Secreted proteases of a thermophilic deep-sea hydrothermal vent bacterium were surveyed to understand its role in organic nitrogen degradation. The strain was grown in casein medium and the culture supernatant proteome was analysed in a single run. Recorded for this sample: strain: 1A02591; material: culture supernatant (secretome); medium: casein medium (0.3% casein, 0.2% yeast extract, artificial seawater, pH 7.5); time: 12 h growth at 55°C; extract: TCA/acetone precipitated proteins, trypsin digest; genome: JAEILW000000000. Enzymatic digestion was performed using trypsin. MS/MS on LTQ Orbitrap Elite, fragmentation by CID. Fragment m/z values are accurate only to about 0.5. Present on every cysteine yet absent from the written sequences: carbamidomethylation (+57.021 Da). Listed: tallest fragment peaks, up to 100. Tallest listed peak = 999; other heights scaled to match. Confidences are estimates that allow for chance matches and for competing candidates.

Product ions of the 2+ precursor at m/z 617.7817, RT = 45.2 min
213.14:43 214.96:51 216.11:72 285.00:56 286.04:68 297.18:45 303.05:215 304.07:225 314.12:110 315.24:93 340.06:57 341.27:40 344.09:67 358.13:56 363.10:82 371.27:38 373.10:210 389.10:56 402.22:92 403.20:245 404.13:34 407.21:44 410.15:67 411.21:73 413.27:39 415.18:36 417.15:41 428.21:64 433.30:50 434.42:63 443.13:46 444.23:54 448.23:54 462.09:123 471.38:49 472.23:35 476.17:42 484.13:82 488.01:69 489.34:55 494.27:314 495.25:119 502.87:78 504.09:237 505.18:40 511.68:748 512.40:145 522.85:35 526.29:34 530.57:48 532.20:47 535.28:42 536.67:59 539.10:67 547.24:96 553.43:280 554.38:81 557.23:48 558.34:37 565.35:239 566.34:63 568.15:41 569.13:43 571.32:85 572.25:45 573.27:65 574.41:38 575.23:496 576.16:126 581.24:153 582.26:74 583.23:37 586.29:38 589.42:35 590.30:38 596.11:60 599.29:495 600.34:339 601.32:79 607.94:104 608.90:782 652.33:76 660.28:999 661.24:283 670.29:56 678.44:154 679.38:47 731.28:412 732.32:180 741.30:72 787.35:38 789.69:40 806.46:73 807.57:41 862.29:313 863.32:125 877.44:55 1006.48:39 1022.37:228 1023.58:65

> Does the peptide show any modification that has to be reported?
No, there is none to report.

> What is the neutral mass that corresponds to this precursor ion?
1233.549 Da, found by subtracting 1.00728 from the m/z and multiplying the difference by 2.

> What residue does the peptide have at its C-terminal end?
The residue is arginine (R).

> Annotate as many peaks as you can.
{"b_2+": 213.14, "y_2+": 304.07, "y_3-NH3+": 344.09, "b_3+": 373.10, "y_4+": 448.23, "a_4+": 476.17, "b_4+": 504.09, "b_4+ isotope": 505.18, "y_9++": 511.68, "a_5+": 547.24, "b_5-H2O+": 557.23, "b_5+": 575.23, "b_5+ isotope": 576.16, "parent-H2O++": 608.90, "y_6+": 660.28, "y_6+ isotope": 661.24, "y_7+": 731.28, "y_7+ isotope": 732.32, "b_7+": 787.35, "y_8+": 862.29, "y_8+ isotope": 863.32, "y_9+": 1022.37}

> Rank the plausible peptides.
VLCMAPDSGER
ID confidence: high

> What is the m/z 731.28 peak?
The peak at m/z 731.28 comes from y_7+, that is, the last 7 residues (APDSGER), charge 1+.

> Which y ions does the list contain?
y2, y4, y6, y7, y8 and y9.